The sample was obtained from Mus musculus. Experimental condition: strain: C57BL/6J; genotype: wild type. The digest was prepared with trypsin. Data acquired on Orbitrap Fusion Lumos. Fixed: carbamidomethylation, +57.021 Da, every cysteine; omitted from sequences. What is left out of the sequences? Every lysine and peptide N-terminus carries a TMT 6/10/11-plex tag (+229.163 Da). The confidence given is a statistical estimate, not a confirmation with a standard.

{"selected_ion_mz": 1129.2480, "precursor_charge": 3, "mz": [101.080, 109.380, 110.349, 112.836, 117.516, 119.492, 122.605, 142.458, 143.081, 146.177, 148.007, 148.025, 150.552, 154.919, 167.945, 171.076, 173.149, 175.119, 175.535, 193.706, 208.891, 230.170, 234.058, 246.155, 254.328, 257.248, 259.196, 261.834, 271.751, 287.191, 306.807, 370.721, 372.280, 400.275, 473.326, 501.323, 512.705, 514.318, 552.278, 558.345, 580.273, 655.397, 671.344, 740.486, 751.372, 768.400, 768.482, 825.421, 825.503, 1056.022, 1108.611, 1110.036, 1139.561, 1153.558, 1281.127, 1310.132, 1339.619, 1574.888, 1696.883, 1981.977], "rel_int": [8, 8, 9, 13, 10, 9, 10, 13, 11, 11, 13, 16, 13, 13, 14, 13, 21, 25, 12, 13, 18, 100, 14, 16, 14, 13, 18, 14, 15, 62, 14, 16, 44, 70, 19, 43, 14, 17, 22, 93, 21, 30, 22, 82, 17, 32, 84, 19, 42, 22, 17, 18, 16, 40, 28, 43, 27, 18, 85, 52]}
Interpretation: GLTGPIGP[+15.9949]P[+15.9949]GPAGAP[+15.9949]GDKGEAGP[+15.9949]SGPP[+15.9949]GPTGAR
Probability: 65%
Precursor neutral mass: 3384.722 Da
Fragment annotation: 175.119 y1 +R, 246.155 y2 +A, 671.344 y7, 768.400 y8 +P, 825.421 y9 +G, 1153.558 y13, 1339.619 y15 +GE, 1696.883 y16 +K, 1981.977 y19 +P[+15.9949]GD, 1139.561 y23 2+, 1281.127 y26 2+ +P[+15.9949]P[+15.9949]G, 287.191 b1 +G, 400.275 b2 +L, 501.323 b3 +T, 558.345 b4 +G, 655.397 b5 +P, 768.482 b6 +I, 825.503 b7 +G, 1108.611 b10 +P[+15.9949]P[+15.9949]G, 751.372 y8-NH3, 259.196 a1, 372.280 a2, 473.326 a3, 740.486 a6, 143.081 internal GP[+15.9949]-CO, 171.076 internal GP[+15.9949], 230.170 intact tag